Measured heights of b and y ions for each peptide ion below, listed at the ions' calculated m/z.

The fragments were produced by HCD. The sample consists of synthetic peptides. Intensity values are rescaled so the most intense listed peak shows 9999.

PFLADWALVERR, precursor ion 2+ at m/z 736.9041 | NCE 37
175.1190 / 5400 = y1
245.1284 / 9999 = b2
331.2201 / 2300 = y2
358.2125 / 3401 = b3
372.2298 / 300 = y6 2+
429.2496 / 1000 = b4
460.2627 / 300 = y3
465.2694 / 6899 = y7 2+
522.7829 / 400 = y8 2+
544.2766 / 2199 = b5
558.3015 / 600 = y9 2+
559.3311 / 500 = y4
614.8435 / 1300 = y10 2+
672.4152 / 700 = y5
688.3777 / 1400 = y11 2+
730.3559 / 300 = b6
743.4523 / 1100 = y6
801.3930 / 400 = b7
914.4771 / 200 = b8
929.5316 / 2099 = y7
1044.5585 / 700 = y8
1115.5956 / 800 = y9
1228.6797 / 700 = y10
1298.6892 / 300 = b11
1375.7480 / 200 = y11

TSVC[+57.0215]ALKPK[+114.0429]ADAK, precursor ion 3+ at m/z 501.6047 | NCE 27
147.1128 / 800 = y1
189.0870 / 1999 = b2
218.1499 / 2600 = y2
288.1554 / 100 = b3
372.2060 / 600 = y6 2+
404.2140 / 100 = y4
436.2534 / 600 = y7 2+
492.7955 / 600 = y8 2+
528.3140 / 2400 = y9 2+
550.3000 / 100 = b9 2+
608.3293 / 9999 = y10 2+
643.3321 / 300 = b11 2+
646.3519 / 100 = y5
657.8635 / 7201 = y11 2+
701.3796 / 3300 = y12 2+
743.4046 / 2500 = y6
871.4996 / 500 = y7
984.5837 / 300 = y8
1055.6207 / 200 = y9

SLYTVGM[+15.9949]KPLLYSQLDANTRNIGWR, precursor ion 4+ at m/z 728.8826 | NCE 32
175.1190 / 1000 = y1
201.1234 / 3776 = b2
364.1867 / 1000 = b3
418.2197 / 444 = y3
451.7514 / 111 = y7 2+
465.2344 / 666 = b4
508.7729 / 222 = y8 2+
531.3038 / 222 = y4
544.2914 / 3332 = y9 2+
564.3028 / 222 = b5
601.8049 / 1999 = y10 2+
645.3467 / 222 = y5
658.3469 / 2333 = y11 2+
673.0253 / 333 = y17 3+
715.7236 / 889 = y18 3+
722.3762 / 1888 = y12 2+
765.8922 / 4443 = y13 2+
783.7426 / 1444 = y20 3+
816.7654 / 1333 = y21 3+
832.4370 / 111 = b22 3+
847.4239 / 4443 = y14 2+
850.4479 / 1777 = y22 3+
851.4441 / 1000 = b23 3+
896.4546 / 111 = b8
903.9659 / 1777 = y15 2+
904.8024 / 1333 = y23 3+
913.4739 / 222 = b16 2+
960.5079 / 778 = y16 2+
1009.0343 / 9999 = y17 2+
1073.0818 / 778 = y18 2+
1087.5756 / 333 = y9
1106.5914 / 111 = b10
1134.5883 / 111 = b20 2+
1175.1102 / 333 = y20 2+
1219.6755 / 111 = b11

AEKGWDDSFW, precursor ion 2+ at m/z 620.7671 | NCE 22
201.0870 / 600 = b2
205.0972 / 9101 = y1
329.1819 / 200 = b3
352.1656 / 2099 = y2
386.2034 / 200 = b4
439.1976 / 300 = y3
445.1880 / 300 = b8 2+
518.7222 / 400 = b9 2+
554.2245 / 300 = y4
572.2827 / 1000 = b5
669.2515 / 400 = y5
687.3097 / 700 = b6
802.3366 / 800 = b7
855.3308 / 100 = y6
889.3687 / 2400 = b8
912.3522 / 400 = y7
1036.4370 / 9999 = b9
1040.4473 / 1000 = y8

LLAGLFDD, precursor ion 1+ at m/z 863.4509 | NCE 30
227.1754 / 4099 = b2
249.0717 / 1300 = y2
298.2125 / 1000 = b3
355.2340 / 9999 = b4
396.1401 / 4099 = y3
468.3181 / 2500 = b5
509.2242 / 600 = y4
566.2457 / 1000 = y5
637.2828 / 1300 = y6
750.3668 / 500 = y7

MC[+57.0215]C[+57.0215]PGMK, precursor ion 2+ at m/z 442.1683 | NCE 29
147.1128 / 1300 = y1
278.1533 / 300 = y2
292.0784 / 1800 = b2
335.1747 / 1000 = y3
376.6480 / 1500 = y6 2+
432.2275 / 7001 = y4
452.1091 / 1000 = b3
592.2582 / 6098 = y5
606.1833 / 700 = b5
752.2888 / 9999 = y6

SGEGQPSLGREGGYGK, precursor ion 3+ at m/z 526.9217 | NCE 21
145.0608 / 1042 = b2
274.1034 / 1250 = b3
331.1248 / 417 = b4
412.2065 / 208 = y8 2+
459.1834 / 1459 = b5
512.2645 / 208 = y10 2+
560.7909 / 9999 = y11 2+
624.8202 / 625 = y12 2+
653.3309 / 5624 = y13 2+
717.8522 / 2291 = y14 2+
746.3630 / 833 = y15 2+

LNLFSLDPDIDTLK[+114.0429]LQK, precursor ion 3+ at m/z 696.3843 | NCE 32
147.1128 / 1000 = y1
228.1343 / 9999 = b2
275.1714 / 700 = y2
341.2183 / 2600 = b3
388.2554 / 1500 = y3
422.7662 / 200 = y6 2+
488.2867 / 200 = b4
536.8217 / 200 = y8 2+
575.3188 / 300 = b5
594.3351 / 100 = y9 2+
630.3933 / 2300 = y4
642.8615 / 7001 = y10 2+
688.4028 / 300 = b6
700.3750 / 1600 = y11 2+
743.4774 / 900 = y5
756.9171 / 400 = y12 2+
800.4330 / 700 = y13 2+
803.4298 / 600 = b7
844.5251 / 1899 = y6
873.9673 / 800 = y14 2+
930.5093 / 300 = y15 2+
959.5520 / 3999 = y7
1015.5095 / 200 = b9
1072.6361 / 1300 = y8
1187.6631 / 700 = y9
1284.7158 / 5400 = y10
1399.7427 / 1300 = y11
1512.8268 / 200 = y12
1599.8589 / 200 = y13

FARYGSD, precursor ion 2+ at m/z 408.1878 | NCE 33
134.0448 / 3200 = y1
219.1128 / 700 = b2
221.0768 / 1100 = y2
375.2139 / 1800 = b3
441.1616 / 300 = y4
595.2987 / 1800 = b5
597.2627 / 3999 = y5
668.2998 / 9999 = y6
682.3307 / 900 = b6